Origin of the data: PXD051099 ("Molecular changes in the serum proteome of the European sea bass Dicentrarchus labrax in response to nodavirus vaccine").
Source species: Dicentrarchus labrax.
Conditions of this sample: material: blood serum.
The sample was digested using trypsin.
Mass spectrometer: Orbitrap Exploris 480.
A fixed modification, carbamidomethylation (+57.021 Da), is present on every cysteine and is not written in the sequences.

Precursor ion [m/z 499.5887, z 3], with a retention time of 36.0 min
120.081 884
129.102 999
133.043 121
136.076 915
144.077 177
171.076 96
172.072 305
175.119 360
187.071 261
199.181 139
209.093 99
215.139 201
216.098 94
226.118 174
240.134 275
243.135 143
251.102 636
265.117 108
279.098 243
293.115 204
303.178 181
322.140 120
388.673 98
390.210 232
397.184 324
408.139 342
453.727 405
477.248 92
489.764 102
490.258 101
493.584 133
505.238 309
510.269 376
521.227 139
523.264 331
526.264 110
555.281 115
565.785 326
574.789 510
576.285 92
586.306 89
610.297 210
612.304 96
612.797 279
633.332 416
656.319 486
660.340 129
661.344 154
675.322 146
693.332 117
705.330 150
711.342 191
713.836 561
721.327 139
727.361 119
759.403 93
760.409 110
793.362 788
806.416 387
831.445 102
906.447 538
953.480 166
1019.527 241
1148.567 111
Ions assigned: y1 +R (175.119), y2 +Q (303.178), y4 +GY (523.264), y5 +S (610.297), y6 +T(-18.01) (693.332), y7 +L (806.416), y8 +F (953.480), y8++ (477.248), y6-H2O (675.322), y10-NH3++ (576.285), b2-H2O (240.134), b5-H2O (526.264), parent-H2O+++ (493.584), imm(F) (120.081), imm(Y) (136.076)
Proposed peptide: EKATNFLT(-18.01)SGYQR
Reliability: 0.80